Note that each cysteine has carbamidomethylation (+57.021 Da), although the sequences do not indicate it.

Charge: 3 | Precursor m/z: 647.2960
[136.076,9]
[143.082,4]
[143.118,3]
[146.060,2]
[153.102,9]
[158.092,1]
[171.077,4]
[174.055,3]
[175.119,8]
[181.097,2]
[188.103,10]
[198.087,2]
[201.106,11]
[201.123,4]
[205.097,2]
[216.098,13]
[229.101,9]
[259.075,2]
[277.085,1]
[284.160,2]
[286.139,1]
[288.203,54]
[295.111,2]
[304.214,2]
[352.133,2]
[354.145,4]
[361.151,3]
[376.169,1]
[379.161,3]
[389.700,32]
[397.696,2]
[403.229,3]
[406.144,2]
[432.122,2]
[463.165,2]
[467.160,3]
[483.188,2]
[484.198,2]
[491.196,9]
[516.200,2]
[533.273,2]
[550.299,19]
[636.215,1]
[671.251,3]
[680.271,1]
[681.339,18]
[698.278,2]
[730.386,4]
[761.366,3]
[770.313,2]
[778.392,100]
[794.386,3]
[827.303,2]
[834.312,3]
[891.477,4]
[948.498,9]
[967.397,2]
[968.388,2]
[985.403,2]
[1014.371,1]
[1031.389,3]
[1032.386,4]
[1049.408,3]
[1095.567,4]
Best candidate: NTYW[+3.9949]EM[+15.9949]FGLPMFDLR (confidence 90%)
Modified residues: oxidation to kynurenine on W4 and oxidation on M6; Theoretical neutral mass: 1938.8644 Da; Backbone bonds with an ion: 12 of 14; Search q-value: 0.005; Neutral mass: 1938.866 Da
Assigned peaks:
[136.076,9] (imm Y)
[143.082,4] (?)
[143.118,3] (?)
[146.060,2] (?)
[153.102,9] (?)
[158.092,1] (y1-NH3)
[171.077,4] (?)
[174.055,3] (?)
[175.119,8] (y1)
[181.097,2] (?)
[188.103,10] (a2)
[198.087,2] (b2-H2O)
[201.106,11] (PM-CO internal)
[201.123,4] (?)
[205.097,2] (FG internal)
[216.098,13] (b2)
[229.101,9] (PM internal)
[259.075,2] (EM[+15.9949]-H2O internal)
[277.085,1] (EM[+15.9949] internal)
[284.160,2] (?)
[286.139,1] (?)
[288.203,54] (y2)
[295.111,2] (M[+15.9949]F internal)
[304.214,2] (?)
[352.133,2] (M[+15.9949]FG internal)
[354.145,4] (YW[+3.9949] internal)
[361.151,3] (b3-H2O)
[376.169,1] (PMF internal)
[379.161,3] (b3)
[389.700,32] (y6 2+)
[397.696,2] (?)
[403.229,3] (y3)
[406.144,2] (?)
[432.122,2] (?)
[463.165,2] (?)
[467.160,3] (W[+3.9949]EM[+15.9949] internal)
[483.188,2] (YW[+3.9949]E internal)
[484.198,2] (?)
[491.196,9] (PMFD internal)
[516.200,2] (?)
[533.273,2] (y4-NH3)
[550.299,19] (y4)
[636.215,1] (?)
[671.251,3] (?)
[680.271,1] (b5-H2O)
[681.339,18] (y5)
[698.278,2] (b5)
[730.386,4] (?)
[761.366,3] (y6-NH3)
[770.313,2] (?)
[778.392,100] (y6)
[794.386,3] (?)
[827.303,2] (b6-H2O)
[834.312,3] (?)
[891.477,4] (y7)
[948.498,9] (y8)
[967.397,2] (?)
[968.388,2] (?)
[985.403,2] (b8-CH4SO)
[1014.371,1] (?)
[1031.389,3] (b8-H2O)
[1032.386,4] (b8-NH3)
[1049.408,3] (b8)
[1095.567,4] (y9)

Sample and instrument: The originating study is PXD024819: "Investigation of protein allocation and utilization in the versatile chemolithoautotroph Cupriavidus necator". Taxon: Cupriavidus necator H16. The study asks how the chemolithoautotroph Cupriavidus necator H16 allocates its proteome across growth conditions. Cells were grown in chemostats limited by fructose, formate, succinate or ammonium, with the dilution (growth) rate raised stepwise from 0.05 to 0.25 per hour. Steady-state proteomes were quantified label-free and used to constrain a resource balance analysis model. Experimental condition: strain: H16 (DSM 428); genome: GCA_000009285.2; material: whole cells; setting: chemostat steady state; medium: minimal medium, ammonium limitation (fructose carbon source); dilution rate: 0.25 per hour. Protein digestion was performed with trypsin. The mass spectrometer used was Q Exactive HF, with HCD as the fragmentation method.